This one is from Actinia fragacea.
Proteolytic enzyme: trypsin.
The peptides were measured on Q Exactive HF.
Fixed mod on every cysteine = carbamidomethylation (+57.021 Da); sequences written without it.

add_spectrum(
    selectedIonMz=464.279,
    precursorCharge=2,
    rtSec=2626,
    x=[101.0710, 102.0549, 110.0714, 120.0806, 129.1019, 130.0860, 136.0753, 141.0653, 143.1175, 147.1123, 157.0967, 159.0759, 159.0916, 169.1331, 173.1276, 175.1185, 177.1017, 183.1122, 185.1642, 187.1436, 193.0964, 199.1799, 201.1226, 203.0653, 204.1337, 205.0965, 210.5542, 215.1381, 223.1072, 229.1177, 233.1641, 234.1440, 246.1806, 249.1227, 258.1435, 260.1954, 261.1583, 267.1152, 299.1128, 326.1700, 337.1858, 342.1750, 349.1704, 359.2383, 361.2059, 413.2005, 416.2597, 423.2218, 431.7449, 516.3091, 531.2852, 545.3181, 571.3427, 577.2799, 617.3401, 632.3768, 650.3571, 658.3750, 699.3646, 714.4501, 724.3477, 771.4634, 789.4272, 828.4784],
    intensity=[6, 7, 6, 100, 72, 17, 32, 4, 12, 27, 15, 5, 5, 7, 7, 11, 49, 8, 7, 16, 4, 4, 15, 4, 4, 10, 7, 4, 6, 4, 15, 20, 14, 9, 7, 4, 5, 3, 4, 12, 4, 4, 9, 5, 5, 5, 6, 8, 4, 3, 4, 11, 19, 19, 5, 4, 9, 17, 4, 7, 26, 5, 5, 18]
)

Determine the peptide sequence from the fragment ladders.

The precursor, m/z 464.279 with charge state 2+, has neutral mass 926.543 Da.

y-ion ladder, read starting at the C-terminus, from H2O plus a proton (19.018):
y1 147.1123: +128.0945 = K
y2 246.1806: +99.0683 = V
y3 361.2059: +115.0253 = D
y5 571.3427: +210.1368 = tentatively L/I + P, order unknown
y6 658.3750: +87.0323 = S
y7 771.4634: +113.0884 = L/I
y8 828.4784: +57.0150 = G
Subtracting the last y ion from MH+: 99.07 = V

Partial sequence: VGLS[gap 210.1368]DVK. L stands for leucine or isoleucine, which have the same mass.

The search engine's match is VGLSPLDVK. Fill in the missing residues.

PL accounts for the 210.1368 gap (calc. 210.137).
Calculated mass 926.544 Da; observed 926.543 Da.

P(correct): 0.99
Matched peaks: a2 129.1019, y1 147.1123, y5 571.3427, y8 828.4784, y1-NH3 130.0860, y6 658.3750, b2 157.0967, y2 246.1806, internal PLD 326.1700, internal GLS 258.1435, y7 771.4634, internal SPLD 413.2005, y3 361.2059